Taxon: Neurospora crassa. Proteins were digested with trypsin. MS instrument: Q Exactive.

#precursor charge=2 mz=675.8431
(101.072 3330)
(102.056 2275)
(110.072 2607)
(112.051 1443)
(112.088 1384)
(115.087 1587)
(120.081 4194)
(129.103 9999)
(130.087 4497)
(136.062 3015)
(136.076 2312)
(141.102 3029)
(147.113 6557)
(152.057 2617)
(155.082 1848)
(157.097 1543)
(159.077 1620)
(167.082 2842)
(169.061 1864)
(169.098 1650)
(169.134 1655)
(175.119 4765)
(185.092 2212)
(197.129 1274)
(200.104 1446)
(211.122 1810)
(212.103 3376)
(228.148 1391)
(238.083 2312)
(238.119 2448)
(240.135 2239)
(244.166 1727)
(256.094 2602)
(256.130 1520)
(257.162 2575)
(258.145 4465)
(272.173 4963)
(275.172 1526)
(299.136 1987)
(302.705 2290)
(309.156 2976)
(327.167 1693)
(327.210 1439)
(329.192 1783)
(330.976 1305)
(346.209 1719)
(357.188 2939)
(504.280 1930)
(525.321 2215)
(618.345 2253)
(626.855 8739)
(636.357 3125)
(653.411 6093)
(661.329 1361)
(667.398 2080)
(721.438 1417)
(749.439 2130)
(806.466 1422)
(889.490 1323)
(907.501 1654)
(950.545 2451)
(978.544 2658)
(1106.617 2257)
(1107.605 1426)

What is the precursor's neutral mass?
It is 1349.672 Da, since (m/z − 1.00728) × 2 gives that value.

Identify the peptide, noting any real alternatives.
AREPS(ph)ILGTAQK, very strong

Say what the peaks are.
101.072: immonium Q | 102.056: immonium E | 112.088: immonium R-NH3 | 129.103: y1-H2O | 130.087: y1-NH3 | 147.113: y1 | 211.122: b2-NH3 | 228.148: b2 | 257.162: y2-H2O | 258.145: y2-NH3 | 275.172: y2 | 329.192: a3 | 346.209: y3 | 357.188: b3 | 504.280: y5 | 626.855: precursor-H3PO4^2 | 749.439: b7-H3PO4 | 907.501: b9-H3PO4 | 978.544: b10-H3PO4

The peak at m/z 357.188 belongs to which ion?
m/z 357.188: b3, the first 3 residues (ARE), charge 1+.

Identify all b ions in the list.
b2 and b3.